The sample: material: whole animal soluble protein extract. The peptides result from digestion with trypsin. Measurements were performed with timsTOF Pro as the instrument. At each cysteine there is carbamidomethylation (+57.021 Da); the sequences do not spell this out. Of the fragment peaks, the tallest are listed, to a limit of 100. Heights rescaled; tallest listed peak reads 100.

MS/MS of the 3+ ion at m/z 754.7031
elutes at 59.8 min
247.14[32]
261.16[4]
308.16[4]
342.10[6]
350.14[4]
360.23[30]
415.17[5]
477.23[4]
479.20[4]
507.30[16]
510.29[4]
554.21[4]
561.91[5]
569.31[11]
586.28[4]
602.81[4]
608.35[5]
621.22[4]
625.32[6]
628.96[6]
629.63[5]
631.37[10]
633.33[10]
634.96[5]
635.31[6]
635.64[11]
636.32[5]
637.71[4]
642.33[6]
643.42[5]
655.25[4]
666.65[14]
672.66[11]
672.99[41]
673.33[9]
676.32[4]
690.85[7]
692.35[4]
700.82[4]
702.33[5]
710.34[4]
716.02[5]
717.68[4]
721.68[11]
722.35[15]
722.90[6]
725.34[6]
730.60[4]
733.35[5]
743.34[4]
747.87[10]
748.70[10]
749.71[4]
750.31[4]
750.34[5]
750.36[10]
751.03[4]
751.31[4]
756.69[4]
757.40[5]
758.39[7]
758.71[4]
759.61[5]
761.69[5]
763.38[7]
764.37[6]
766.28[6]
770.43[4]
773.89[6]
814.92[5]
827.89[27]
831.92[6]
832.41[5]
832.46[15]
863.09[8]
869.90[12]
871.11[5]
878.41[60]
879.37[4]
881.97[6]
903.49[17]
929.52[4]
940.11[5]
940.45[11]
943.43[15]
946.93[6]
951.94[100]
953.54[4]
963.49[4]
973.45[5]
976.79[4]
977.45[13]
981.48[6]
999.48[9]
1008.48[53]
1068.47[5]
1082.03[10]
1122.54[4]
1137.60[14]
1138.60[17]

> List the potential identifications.
VFIFTCNDQPHASNLTLER (0.99)

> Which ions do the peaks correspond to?
- y5, 631.37
- y7, 832.46
- y8, 903.49
- y10, 1137.60
- y10++, 569.31
- y11++, 633.33
- y12++, 690.85
- y13++, 747.87
- y14++, 827.89
- y15++, 878.41
- y16++, 951.94
- y16+++, 634.96
- y17++, 1008.48
- y17+++, 672.66
- y18++, 1082.03
- y18+++, 721.68
- b2, 247.14
- b3, 360.23
- b4, 507.30
- b5, 608.35
- y15-NH3++, 869.90
- y16-NH3++, 943.43
- y17-H2O++, 999.48
- b6-H2O, 750.36
- b13-H2O++, 750.34
- p-H2O+++, 748.70
- int(FI), 261.16
- y10 M+1, 1138.60